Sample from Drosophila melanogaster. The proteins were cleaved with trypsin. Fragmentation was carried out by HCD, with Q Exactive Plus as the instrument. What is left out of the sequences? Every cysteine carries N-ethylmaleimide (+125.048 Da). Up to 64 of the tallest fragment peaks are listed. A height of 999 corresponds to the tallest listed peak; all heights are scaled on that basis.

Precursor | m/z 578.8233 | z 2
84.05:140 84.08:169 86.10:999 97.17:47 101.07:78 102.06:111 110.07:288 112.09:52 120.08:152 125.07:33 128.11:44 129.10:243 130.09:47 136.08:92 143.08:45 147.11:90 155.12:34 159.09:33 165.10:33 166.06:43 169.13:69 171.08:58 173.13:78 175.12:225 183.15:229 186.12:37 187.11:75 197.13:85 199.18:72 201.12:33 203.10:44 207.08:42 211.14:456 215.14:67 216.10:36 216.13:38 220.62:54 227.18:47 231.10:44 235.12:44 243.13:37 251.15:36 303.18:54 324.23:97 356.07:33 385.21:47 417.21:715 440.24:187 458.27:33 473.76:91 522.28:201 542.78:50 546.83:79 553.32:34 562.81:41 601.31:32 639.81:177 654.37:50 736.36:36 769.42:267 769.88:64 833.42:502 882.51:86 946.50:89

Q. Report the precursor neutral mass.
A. A neutral mass of 1155.632 Da follows from (m/z − 1.00728) × 2.

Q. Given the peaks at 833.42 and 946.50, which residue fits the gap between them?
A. Gap 113.08: leucine or isoleucine (L/I), residue mass 113.08.

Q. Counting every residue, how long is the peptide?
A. 10 amino acid residues.

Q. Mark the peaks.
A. immonium L/I (86.10), y7 2+ (417.21), y7 (833.42), b2 (211.14), y7-CH4SO (769.42), a2 (183.15), y1 (175.12), y9 2+ (522.28), immonium E-H2O (84.05), immonium E (102.06), b3 (324.23), y8 2+ (473.76), y8 (946.50), y8-CH4SO (882.51), p-CH4SO 2+ (546.83), immonium R-NH3 (112.09), y7-CH4SO 2+ (385.21), y6 (736.36)

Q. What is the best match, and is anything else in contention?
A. LPLPM[+15.9949]SEVVR, 99%

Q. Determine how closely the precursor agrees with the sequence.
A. Calc. m/z 578.8234, error -0.1 ppm.

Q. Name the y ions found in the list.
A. y1, y6, y7, y8 and y9.